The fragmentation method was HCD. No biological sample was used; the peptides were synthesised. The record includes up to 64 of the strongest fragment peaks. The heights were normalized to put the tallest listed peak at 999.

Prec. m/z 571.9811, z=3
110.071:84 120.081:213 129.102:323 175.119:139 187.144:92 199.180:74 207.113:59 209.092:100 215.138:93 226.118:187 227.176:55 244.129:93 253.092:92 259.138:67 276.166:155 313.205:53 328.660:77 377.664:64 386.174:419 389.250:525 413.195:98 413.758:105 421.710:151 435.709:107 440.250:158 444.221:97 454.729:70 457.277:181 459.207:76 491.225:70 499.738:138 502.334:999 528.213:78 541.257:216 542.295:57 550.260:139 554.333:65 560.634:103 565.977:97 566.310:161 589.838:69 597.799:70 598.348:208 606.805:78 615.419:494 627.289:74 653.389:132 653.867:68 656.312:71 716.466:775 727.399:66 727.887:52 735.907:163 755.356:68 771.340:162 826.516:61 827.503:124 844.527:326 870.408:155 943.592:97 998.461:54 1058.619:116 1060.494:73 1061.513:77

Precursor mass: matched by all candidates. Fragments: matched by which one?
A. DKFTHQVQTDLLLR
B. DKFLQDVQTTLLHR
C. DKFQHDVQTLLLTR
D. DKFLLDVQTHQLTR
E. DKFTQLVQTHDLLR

Candidate C. Matched b and y ions: 3 for A, 3 for B, 22 for C, 5 for D and 3 for E.

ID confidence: 99%
Fragment assignments:
- 175.119: y1
- 276.166: y2
- 389.250: y3
- 502.334: y4
- 615.419: y5
- 716.466: y6
- 844.527: y7
- 943.592: y8
- 1058.619: y9
- 598.348: y10++
- 735.907: y12++
- 244.129: b2
- 656.312: b5
- 328.660: b5++
- 771.340: b6
- 386.174: b6++
- 870.408: b7
- 435.709: b7++
- 998.461: b8
- 499.738: b8++
- 550.260: b9++
- 606.805: b10++
- 259.138: y2-NH3
- 826.516: y7-H2O
- 827.503: y7-NH3
- 413.758: y7-H2O++
- 727.399: y12-NH3++
- 226.118: b2-H2O
- 377.664: b6-NH3++
- 491.225: b8-NH3++
- 541.257: b9-H2O++
- 597.799: b10-H2O++
- 565.977: precursor-H2O+++
- 566.310: precursor-NH3+++
- 187.144: int TL-CO
- 199.180: int LL-CO
- 215.138: int TL
- 227.176: int LL
- 253.092: int HD
- 413.195: int FQH
- 110.071: immonium H
- 120.081: immonium F